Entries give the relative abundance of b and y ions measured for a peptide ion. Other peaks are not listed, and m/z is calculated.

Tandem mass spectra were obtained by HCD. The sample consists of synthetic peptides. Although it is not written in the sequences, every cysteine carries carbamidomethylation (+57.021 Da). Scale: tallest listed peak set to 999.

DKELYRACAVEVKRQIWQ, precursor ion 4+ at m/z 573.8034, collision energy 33
147.076 (999) <y1>; 683.695 (296) <y16 3+>; 244.129 (287) <b2>; 333.156 (195) <y2>; 479.285 (133) <y7 2+>; 373.172 (130) <b3>; 640.681 (124) <y15 3+>; 730.399 (107) <y5>;
654.019 (86) <b16 3+>; 554.266 (86) <b9 2+>; 716.046 (59) <b17 3+>; 616.325 (57) <b15 3+>; 859.954 (56) <b14 2+>; 603.800 (51) <b10 2+>; 668.322 (47) <b11 2+>; 602.986 (46) <y14 3+>;
858.494 (40) <y6>; 187.090 (38) <b3 2+>; 518.748 (33) <b8 2+>; 429.751 (28) <y6 2+>; 486.256 (27) <b4>; 923.983 (23) <b15 2+>; 980.525 (22) <b16 2+>; 543.806 (22) <y8 2+>;
957.563 (17) <y7>; 403.214 (16) <b6 2+>; 1086.605 (12) <y8>; 548.631 (12) <y13 3+>; 744.393 (11) <y12 2+>; 593.341 (11) <y9 2+>; 960.517 (11) <y15 2+>; 438.732 (8) <b7 2+>;
446.240 (7) <y3>

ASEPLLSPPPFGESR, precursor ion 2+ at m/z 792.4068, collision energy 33
886.442 (999) <y8>; 973.474 (604) <y9>; 1086.558 (194) <y10>; 443.725 (119) <y8 2+>; 789.389 (114) <y7>; 648.851 (66) <y12 2+>; 498.256 (61) <b5>; 1296.695 (59) <y12>;
262.151 (52) <y2>; 692.336 (51) <y6>; 385.172 (40) <b4>; 698.372 (40) <b7>; 611.340 (38) <b6>; 395.198 (31) <y7 2+>; 1199.642 (31) <y11>; 159.076 (22) <b2>;
288.119 (17) <b3>; 448.215 (16) <y4>; 175.119 (13) <y1>; 391.194 (10) <y3>; 487.241 (9) <y9 2+>; 595.283 (7) <y5>; 795.425 (3) <b8>; 713.372 (3) <y13 2+>

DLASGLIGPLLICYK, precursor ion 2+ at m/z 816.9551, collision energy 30
963.533 (999) <y8>; 1076.617 (465) <y9>; 906.512 (346) <y7>; 557.293 (284) <b6>; 470.207 (251) <y3>; 229.118 (248) <b2>; 583.291 (162) <y4>; 444.209 (137) <b5>;
1246.723 (134) <y11>; 1333.755 (122) <y12>; 300.155 (116) <b3>; 696.375 (68) <y5>; 1189.701 (63) <y10>; 670.377 (62) <b7>; 387.187 (37) <b4>; 310.176 (36) <y2>;
147.113 (32) <y1>; 1404.792 (28) <y13>; 727.398 (27) <b8>; 538.812 (14) <y9 2+>; 937.535 (13) <b10>; 809.459 (13) <y6>; 453.760 (5) <y7 2+>

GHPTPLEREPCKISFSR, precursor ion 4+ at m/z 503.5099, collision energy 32
809.922 (999) <y13 2+>; 195.088 (591) <b2>; 540.284 (382) <y13 3+>; 496.251 (342) <y4>; 609.336 (150) <y5>; 860.446 (122) <y14 2+>; 606.317 (102) <y15 3+>; 761.396 (97) <y12 2+>;
704.854 (68) <y11 2+>; 573.966 (57) <y14 3+>; 175.119 (52) <y1>; 640.332 (42) <y10 2+>; 409.219 (41) <y3>; 637.801 (37) <b11 2+>; 737.430 (35) <y6>; 497.761 (20) <y8 2+>;
801.906 (17) <b14 2+>; 262.151 (13) <y2>; 369.219 (10) <y6 2+>

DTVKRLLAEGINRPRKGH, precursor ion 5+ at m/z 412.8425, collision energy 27
517.802 (999) <y9 2+>; 156.077 (614) <y1>; 582.352 (480) <y15 3+>; 542.311 (390) <b10 2+>; 412.230 (388) <y11 3+>; 617.842 (305) <y11 2+>; 345.537 (202) <y9 3+>; 513.801 (180) <b9 2+>;
449.279 (158) <b8 2+>; 217.082 (152) <b2>; 213.098 (139) <y2>; 539.653 (81) <y14 3+>; 674.384 (54) <y12 2+>; 782.452 (53) <b14 2+>; 388.551 (52) <y10 3+>; 300.677 (45) <b5 2+>;
487.620 (34) <y13 3+>

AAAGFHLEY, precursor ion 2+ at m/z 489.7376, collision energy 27
143.081 (999) <b2>; 836.394 (462) <y7>; 182.081 (396) <y1>; 765.357 (185) <y6>; 418.701 (124) <y7 2+>; 136.074 (117) <Imm-Y>; 214.119 (103) <b3>; 907.431 (85) <y8>;
797.394 (84) <b8>; 561.267 (76) <y4>; 708.335 (37) <y5>; 454.219 (34) <y8 2+>; 668.352 (27) <b7>; 555.267 (23) <b6>; 271.140 (23) <b4>; 399.201 (13) <b8 2+>;
424.208 (9) <y3>; 311.124 (8) <y2>; 383.182 (5) <y6 2+>; 418.208 (4) <b5>; 354.671 (3) <y5 2+>; 334.679 (3) <b7 2+>; 278.137 (2) <b6 2+>